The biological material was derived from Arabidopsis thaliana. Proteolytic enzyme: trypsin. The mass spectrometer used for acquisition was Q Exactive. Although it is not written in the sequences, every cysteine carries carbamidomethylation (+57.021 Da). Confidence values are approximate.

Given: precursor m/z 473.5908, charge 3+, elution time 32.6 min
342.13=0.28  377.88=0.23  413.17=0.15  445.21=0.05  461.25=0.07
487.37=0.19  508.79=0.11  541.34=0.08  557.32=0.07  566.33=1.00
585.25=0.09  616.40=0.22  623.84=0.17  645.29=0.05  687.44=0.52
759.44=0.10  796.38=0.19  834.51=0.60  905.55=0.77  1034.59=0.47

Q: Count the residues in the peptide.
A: Length: 13 residues.

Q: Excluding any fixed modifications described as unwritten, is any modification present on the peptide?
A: The answer is no.

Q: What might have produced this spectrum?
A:
  ATDPEAFAELKVK	almost certain

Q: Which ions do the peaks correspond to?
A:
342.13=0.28[none]  377.88=0.23[y10^3+]  413.17=0.15[none]  445.21=0.05[internal PEAF]  461.25=0.07[none]
487.37=0.19[none]  508.79=0.11[y9-H2O^2+]  541.34=0.08[none]  557.32=0.07[y10-H2O^2+]  566.33=1.00[y10^2+]
585.25=0.09[b6]  616.40=0.22[y5]  623.84=0.17[y11^2+]  645.29=0.05[internal PEAFAE]  687.44=0.52[y6]
759.44=0.10[none]  796.38=0.19[none]  834.51=0.60[y7]  905.55=0.77[y8]  1034.59=0.47[y9]